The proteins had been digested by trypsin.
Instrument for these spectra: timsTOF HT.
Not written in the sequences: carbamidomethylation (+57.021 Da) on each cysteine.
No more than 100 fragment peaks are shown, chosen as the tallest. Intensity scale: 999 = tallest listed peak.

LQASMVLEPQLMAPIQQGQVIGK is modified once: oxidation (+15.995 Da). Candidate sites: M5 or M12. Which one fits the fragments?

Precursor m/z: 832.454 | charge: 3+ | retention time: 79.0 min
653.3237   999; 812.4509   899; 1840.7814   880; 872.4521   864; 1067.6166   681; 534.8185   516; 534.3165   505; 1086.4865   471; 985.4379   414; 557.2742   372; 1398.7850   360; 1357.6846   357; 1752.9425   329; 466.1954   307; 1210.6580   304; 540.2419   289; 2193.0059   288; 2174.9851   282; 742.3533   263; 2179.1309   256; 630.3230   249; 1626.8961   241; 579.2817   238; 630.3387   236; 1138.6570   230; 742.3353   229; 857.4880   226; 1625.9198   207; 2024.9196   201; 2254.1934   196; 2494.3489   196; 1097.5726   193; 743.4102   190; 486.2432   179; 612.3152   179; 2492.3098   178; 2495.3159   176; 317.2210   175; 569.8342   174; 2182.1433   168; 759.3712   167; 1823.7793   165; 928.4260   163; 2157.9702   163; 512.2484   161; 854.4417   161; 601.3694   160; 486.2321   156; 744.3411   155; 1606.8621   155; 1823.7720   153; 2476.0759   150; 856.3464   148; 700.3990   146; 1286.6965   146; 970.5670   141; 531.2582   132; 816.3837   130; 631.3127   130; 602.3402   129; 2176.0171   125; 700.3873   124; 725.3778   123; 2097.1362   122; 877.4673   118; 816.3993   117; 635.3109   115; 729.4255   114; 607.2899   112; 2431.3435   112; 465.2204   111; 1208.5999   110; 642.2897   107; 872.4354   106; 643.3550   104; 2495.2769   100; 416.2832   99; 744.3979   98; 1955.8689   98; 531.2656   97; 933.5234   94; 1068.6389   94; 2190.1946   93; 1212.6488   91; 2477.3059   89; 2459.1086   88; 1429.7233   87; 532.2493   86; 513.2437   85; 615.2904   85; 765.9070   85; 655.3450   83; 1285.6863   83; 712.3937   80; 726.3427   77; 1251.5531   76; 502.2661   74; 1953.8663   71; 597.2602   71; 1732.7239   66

The assignment to M12 agrees with y15(2+) at 812.4509, b8 at 872.4521 and y13 at 1398.7850, while the assignment to M5 does not. The position is M12, as in LQASMVLEPQLM[+15.9949]APIQQGQVIGK.

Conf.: 99%
Labelled peaks: 317.2210 -> y3, 416.2832 -> y4, 486.2432 -> int(PQLM[+15.9949]), 513.2437 -> b5-H2O, 531.2582 -> b5, 534.3165 -> y10(2+), 534.8185 -> y10(2+) 13C, 557.2742 -> int(PQLM[+15.9949]A), 569.8342 -> y11(2+), 601.3694 -> y6, 612.3152 -> b6-H2O, 630.3230 -> b6, 643.3550 -> y12(2+), 712.3937 -> y7-NH3, 729.4255 -> y7, 743.4102 -> b7, 812.4509 -> y15(2+), 854.4417 -> b8-H2O, 857.4880 -> y8, 872.4521 -> b8, 933.5234 -> y17(2+), 970.5670 -> y9, 1067.6166 -> y10, 1097.5726 -> b10, 1138.6570 -> y11, 1210.6580 -> b11, 1285.6863 -> y12, 1357.6846 -> b12, 1398.7850 -> y13, 1606.8621 -> y15-NH3, 1752.9425 -> y16, 2179.1309 -> b20, 2190.1946 -> y21-CH4SO, 2254.1934 -> y21
Further peaks fit a co-eluting peptide: GGGEPAAIYFDNSQTGWYLGM[+15.9949]DK, 3+, precursor 831.71. Ions: 466.1954 -> y4, 540.2419 -> b7, 579.2817 -> y5, 653.3237 -> b8, 928.4260 -> y7, 1840.7814 -> y15, 1953.8663 -> y16, 2024.9196 -> y17, 2193.0059 -> y19